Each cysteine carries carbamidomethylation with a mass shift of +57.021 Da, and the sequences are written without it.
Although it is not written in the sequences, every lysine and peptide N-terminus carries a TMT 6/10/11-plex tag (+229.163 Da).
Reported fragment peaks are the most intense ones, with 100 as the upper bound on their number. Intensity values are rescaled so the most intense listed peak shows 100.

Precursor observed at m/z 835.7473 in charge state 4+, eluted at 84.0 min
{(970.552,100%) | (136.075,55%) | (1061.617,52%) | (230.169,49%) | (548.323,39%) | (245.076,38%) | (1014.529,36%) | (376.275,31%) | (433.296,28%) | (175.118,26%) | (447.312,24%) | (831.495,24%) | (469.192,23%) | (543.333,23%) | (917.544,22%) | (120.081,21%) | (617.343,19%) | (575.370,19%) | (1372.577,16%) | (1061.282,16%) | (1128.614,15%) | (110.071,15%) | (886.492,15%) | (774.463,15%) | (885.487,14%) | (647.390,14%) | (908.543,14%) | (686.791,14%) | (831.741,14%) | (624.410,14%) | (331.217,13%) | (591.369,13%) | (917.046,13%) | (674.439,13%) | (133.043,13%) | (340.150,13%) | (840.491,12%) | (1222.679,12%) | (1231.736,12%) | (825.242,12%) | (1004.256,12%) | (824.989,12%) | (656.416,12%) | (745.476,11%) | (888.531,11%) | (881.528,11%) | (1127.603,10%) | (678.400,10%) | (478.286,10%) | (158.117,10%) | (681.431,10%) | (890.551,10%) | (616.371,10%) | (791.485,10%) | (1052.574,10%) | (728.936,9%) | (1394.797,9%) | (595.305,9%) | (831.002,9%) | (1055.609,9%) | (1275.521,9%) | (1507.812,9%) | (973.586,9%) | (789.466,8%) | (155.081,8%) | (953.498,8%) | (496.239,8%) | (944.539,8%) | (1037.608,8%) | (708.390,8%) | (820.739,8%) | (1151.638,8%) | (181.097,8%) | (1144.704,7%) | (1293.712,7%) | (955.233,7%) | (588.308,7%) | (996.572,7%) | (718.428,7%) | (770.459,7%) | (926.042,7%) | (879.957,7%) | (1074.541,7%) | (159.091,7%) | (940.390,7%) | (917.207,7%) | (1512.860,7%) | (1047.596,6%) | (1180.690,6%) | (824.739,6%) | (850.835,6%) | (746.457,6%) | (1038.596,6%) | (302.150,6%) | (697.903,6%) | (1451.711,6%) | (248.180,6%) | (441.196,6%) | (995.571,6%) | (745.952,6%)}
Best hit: TFLSIVKNEGITALYSGLKPTMIR (prob. 99%)
Chemical formula: C145[13C]12H262N33[15N]3O40S; Calculated monoisotopic mass: 3338.9608 Da; Mass error: -0.2 ppm; Explained intensity: 33%; Protein's organism: Mus musculus; Precursor neutral mass: 3338.960 Da; Residues whose order the peaks leave open: G17-K19, P20-I23
Fragment annotation:
y1: 175.118
y5: 617.343
y8: 1144.704
y9: 1231.736
y9^2+: 616.371
y10: 1394.797
y10^2+: 697.903
y13^2+: 840.491
y21^3+: 917.207
b1: 331.217
b2: 478.286
b3: 591.369
b4: 678.400
b5: 791.485
b6: 890.551
b7^2+: 624.410
b8^2+: 681.431
b9^2+: 745.952
b10^2+: 774.463
b11^2+: 831.002
b12^2+: 881.528
b13^2+: 917.046
b14^2+: 973.586
b19^3+: 908.543
prec-NH3^4+: 831.495
immonium F: 120.081
immonium Y: 136.075
tag ion: 230.169
b9^2+ isotope: 746.457
prec-NH3^4+ isotope: 831.741
b13^2+ isotope: 917.544
Probable co-eluting peptide: EAILNDEIYCPPETAVLLASYAVQAK (4+, m/z 834.95): y1 376.275, y2 447.312, b3 543.333, y3 575.370, b4 656.416, y4 674.439, y5 745.476, b5 770.459, b6 885.487, y7 995.571, b7 1014.529

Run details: The biological material was derived from Mus musculus. Sample details: strain: C57BL/6N; sex: male and female mixed in TMT set. Proteolysis: trypsin. Fragmentation: HCD; instrument: Orbitrap Exploris 240.